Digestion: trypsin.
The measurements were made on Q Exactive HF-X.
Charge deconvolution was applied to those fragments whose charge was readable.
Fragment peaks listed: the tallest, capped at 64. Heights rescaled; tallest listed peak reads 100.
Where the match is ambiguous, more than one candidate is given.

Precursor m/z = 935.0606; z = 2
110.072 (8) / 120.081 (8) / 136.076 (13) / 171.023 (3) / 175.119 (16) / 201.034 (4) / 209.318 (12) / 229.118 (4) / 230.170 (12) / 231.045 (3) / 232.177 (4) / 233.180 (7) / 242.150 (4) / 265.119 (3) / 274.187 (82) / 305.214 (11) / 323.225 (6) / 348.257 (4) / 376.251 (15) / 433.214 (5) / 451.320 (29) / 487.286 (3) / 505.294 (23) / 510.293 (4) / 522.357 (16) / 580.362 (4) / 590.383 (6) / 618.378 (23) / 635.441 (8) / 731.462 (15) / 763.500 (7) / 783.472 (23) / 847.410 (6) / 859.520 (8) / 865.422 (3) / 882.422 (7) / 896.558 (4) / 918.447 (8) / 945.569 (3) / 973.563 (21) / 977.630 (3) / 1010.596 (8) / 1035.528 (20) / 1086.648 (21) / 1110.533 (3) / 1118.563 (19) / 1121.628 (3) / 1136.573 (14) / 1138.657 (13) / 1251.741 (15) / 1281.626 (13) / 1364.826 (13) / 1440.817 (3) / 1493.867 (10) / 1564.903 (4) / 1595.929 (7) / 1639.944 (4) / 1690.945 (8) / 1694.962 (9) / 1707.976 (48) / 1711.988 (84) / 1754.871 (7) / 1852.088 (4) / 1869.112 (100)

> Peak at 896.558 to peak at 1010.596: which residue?
A difference of 114.038 is observed; it matches asparagine (N), residue mass 114.043.

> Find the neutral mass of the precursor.
The value is 1868.107 Da, the product of (m/z − 1.00728) and 2.

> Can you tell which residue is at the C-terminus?
Residue: arginine (R).

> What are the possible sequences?
[+304.2071]-AEIIQNIPALLDVR - 99%

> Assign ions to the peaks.
y1 at 175.119 | y2 at 274.187 | whole tag at 305.214 | a1 at 348.257 | b1 at 376.251 | b2-18 at 487.286 | b2 at 505.294 | int PALLD at 510.293 | a3 at 590.383 | b3 at 618.378 | b4 at 731.462 | y7 at 783.472 | b5 at 859.520 | y8 at 896.558 | a6 at 945.569 | b6 at 973.563 | y9 at 1010.596 | b7 at 1086.648 | y10-17 at 1121.628 | y10 at 1138.657 | y11 at 1251.741 | y12 at 1364.826 | y13 at 1493.867 | b12 at 1595.929 | parent at 1869.112

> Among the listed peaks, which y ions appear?
y1, y2, y7, y8, y9, y10, y11, y12 and y13.

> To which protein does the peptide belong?
Neutral cholesterol ester hydrolase 1 (NCEH1, A0A9F2WJI0), residues 310 to 323.

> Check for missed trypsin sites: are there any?
There are none.

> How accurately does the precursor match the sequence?
The theoretical m/z is 935.0601, which gives an error of +0.6 ppm.